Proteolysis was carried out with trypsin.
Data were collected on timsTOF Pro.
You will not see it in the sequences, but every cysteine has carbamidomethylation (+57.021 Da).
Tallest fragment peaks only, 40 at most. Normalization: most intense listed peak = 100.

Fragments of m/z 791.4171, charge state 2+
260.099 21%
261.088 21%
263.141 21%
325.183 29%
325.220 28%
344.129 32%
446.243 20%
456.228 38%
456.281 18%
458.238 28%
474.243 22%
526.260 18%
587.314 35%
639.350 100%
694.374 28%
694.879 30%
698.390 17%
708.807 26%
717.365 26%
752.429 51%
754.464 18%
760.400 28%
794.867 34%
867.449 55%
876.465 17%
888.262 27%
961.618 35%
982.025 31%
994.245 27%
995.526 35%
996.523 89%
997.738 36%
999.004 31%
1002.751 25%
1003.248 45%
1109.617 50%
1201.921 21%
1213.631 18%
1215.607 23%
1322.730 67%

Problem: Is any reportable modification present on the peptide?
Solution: None.

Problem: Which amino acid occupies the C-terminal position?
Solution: Arginine, symbol R.

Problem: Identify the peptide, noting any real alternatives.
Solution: {"MQTLIQDLLTYSR": 0.99}

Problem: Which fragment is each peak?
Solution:
* 344.13 = b3-NH3
* 446.24 = a4
* 456.23 = b4-H2O
* 456.28 = internal QTLI
* 474.24 = b4
* 526.26 = y4
* 587.31 = b5
* 639.35 = y5
* 752.43 = y6
* 867.45 = y7
* 995.53 = y8
* 1322.73 = y11

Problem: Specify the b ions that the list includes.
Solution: b4 and b5.